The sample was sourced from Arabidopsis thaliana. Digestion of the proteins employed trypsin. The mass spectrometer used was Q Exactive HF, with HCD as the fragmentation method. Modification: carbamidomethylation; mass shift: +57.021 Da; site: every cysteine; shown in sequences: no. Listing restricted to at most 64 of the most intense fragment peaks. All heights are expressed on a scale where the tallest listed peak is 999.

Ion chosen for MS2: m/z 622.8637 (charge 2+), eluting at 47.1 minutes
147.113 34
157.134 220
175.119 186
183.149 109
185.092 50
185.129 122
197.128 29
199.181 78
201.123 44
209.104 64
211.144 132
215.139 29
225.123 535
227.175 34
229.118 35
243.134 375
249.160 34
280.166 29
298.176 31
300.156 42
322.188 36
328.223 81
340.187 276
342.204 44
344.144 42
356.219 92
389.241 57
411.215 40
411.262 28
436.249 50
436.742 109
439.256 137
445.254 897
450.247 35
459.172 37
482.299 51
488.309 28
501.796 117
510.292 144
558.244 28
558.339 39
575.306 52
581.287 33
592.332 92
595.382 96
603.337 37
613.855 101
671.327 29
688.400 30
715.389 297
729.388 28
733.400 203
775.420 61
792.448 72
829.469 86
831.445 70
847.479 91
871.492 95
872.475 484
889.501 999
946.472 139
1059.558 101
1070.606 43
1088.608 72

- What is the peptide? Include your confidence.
  (+42.01)-SLIPSIFGGRR
ID confidence: very strong

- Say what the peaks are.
  175.12 y(1)
183.15 int(IP-CO)
185.09 int(PS)
199.18 int(LI-CO)
201.12 int(SI)
211.14 int(IP)
215.14 a(2)
225.12 b(2)-H2O
227.18 int(LI)
243.13 b(2)
280.17 int(IPS-H2O)
298.18 int(IPS)
328.22 a(3)
356.22 b(3)
411.26 int(LIPS)
436.25 y(8)-H2O²⁺
436.74 y(8)-NH3²⁺
501.80 y(9)²⁺
558.34 y(10)²⁺
575.31 y(5)-NH3
592.33 y(5)
613.86 parent-H2O²⁺
775.42 y(7)-NH3
792.45 y(7)
871.49 y(8)-H2O
872.48 y(8)-NH3
889.50 y(8)
1070.61 b(10)

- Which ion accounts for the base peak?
  The peak at m/z 889.501 is the ion y(8), which here means the last 8 residues (PSIFGGRR), charge 1+.

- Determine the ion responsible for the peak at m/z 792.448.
  That peak, m/z 792.448, is y(7): the last 7 residues (SIFGGRR), charge 1+.

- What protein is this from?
  17.6 kDa class I heat shock protein 3 (HSP17.6C, P13853), residues 2 to 12; the same sequence is also encoded elsewhere (other genes: 3).

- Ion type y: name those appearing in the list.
  y1, y5, y7, y8, y9 and y10.